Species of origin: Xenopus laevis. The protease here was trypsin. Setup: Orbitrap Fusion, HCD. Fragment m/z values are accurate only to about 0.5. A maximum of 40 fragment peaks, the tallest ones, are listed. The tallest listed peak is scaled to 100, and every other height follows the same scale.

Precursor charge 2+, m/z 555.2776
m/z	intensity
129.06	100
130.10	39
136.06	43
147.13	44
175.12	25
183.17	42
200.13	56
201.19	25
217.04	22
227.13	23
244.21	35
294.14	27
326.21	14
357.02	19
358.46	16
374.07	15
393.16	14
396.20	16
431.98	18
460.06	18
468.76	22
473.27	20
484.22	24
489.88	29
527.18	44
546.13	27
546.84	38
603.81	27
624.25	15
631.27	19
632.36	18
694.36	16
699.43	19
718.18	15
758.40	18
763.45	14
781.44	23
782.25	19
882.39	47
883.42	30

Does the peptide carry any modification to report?
Negative.

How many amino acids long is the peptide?
It has 10 residues.

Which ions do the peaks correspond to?
y1: 147.13
y2: 294.14
y3: 393.16
y6: 694.36
y7: 781.44
y8: 882.39
y1-H2O: 129.06
y7-H2O: 763.45
b7-H2O: 699.43
a2: 200.13
parent-H2O(2+): 546.13
y8 iso1: 883.42

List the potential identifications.
QVTSADDVFK, probability 0.99